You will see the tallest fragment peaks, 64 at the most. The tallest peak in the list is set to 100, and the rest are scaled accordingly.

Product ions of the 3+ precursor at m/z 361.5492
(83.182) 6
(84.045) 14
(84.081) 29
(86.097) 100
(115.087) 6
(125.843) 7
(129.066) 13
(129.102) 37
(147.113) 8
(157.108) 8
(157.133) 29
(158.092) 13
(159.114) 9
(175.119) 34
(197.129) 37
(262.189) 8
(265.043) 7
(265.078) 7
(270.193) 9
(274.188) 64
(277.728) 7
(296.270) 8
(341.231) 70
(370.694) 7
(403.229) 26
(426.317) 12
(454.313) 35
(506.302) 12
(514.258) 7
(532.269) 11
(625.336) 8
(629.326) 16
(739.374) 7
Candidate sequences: {"ALRLPEEVR": 0.99}
Modified residues: none
Molecular formula: C47H83N15O14
Calculated monoisotopic mass: 1081.6244 Da
Bond coverage: 7 of 8
Observed mass: 1081.626 Da
Residues whose order the peaks leave open: L2-R3
Annotation:
  84.045 immonium E-H2O
  86.097 immonium L/I
  157.108 y1-H2O
  157.133 a2
  158.092 y1-NH3
  175.119 y1
  270.193 int. LR
  274.188 y2
  341.231 b3
  403.229 y3
  426.317 a4
  454.313 b4
  506.302 y8 2+
  514.258 y4-H2O
  532.269 y4
  629.326 y5

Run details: In terms of species, the sample is from Verticillium dahliae JR2. The sample: strain: JR2; material: mycelium; medium: potato dextrose medium; time: 72 h growth; extract: GFP-Trap affinity pull-down. Enzyme: trypsin. Acquisition was done on Q Exactive HF. Fragments with a clear isotope pattern were recalculated as singly charged ions.